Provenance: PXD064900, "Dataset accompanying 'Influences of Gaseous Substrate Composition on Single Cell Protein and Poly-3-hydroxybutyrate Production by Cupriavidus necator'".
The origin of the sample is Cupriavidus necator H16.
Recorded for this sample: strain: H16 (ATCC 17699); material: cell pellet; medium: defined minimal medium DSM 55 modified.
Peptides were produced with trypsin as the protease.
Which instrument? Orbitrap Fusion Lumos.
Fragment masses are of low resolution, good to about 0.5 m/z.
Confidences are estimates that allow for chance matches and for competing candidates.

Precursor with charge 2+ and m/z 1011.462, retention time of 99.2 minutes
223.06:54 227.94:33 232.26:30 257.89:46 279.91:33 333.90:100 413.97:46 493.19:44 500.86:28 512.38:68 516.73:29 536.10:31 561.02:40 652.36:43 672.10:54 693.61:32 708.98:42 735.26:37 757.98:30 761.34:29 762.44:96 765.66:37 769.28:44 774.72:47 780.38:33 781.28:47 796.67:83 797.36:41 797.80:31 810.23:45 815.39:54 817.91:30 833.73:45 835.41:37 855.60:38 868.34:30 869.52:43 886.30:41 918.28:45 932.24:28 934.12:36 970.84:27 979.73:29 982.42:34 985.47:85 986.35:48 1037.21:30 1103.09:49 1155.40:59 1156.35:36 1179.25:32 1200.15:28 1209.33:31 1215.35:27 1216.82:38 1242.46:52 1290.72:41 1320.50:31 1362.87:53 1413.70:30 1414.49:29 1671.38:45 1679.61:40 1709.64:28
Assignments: 227.94 y2-18, 333.90 b3, 493.19 y9^2, 780.38 b7, 985.47 y9, 986.35 y9 isotope, 1037.21 b10, 1155.40 y11, 1156.35 y11 isotope, 1242.46 y12
Interpretation: M(+15.99)DAM(+15.99)EGLSGLPDEPTLSAR (prob. 60%)
Precursor neutral mass: 2020.909 Da